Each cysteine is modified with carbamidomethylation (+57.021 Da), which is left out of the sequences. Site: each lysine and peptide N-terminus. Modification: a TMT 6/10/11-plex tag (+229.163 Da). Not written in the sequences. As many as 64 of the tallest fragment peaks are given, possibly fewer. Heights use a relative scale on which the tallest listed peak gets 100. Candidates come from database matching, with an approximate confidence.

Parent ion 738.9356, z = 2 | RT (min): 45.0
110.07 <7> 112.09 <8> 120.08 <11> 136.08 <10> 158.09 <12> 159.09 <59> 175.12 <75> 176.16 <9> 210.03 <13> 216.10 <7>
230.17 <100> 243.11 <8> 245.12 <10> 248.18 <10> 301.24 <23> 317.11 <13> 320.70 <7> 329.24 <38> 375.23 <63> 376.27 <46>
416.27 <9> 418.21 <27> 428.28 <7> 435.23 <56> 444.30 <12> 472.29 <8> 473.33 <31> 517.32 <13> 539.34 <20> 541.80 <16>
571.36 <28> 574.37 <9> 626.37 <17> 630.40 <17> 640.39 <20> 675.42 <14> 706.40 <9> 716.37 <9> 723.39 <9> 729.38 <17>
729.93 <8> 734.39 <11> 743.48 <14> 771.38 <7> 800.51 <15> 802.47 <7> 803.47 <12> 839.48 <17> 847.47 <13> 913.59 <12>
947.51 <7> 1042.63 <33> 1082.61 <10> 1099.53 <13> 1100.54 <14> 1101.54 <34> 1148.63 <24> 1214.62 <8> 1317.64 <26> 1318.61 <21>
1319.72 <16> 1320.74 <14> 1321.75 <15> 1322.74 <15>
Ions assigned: 175.12 = y1 +R, 435.23 = y3 +PY, 734.39 = y6 +GLE, 847.47 = y7 +I, 1148.63 = y10 +STI, 329.24 = b1 +V, 416.27 = b2 +S, 517.32 = b3 +T, 630.40 = b4 +I, 743.48 = b5 +I, 800.51 = b6 +G, 913.59 = b7 +L, 1042.63 = b8 +E, 158.09 = y1-NH3, 418.21 = y3-NH3, 716.37 = y6-H2O, 301.24 = a1, 729.93 = prec-H2O++, 112.09 = Imm-R-NH3, 136.08 = Imm-Y, 230.17 = cleaved tag
Peptide candidates:
1) VSTIIGLEPYR [99%]
Modifications: only the fixed ones; Calculated mass: 1475.8551 Da; Explained intensity: 42%; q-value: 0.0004; Observed mass: 1475.857 Da; Order not fixed by the main ion series: P9-Y10

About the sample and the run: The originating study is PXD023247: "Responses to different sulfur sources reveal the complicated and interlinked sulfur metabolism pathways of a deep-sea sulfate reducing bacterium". In terms of species, the sample is from Oceanidesulfovibrio marinus. Experimental condition: run type: fraction series; strain: CS1; material: cells. The digestion used trypsin. Precursors were fragmented using HCD; instrument: Q Exactive Plus.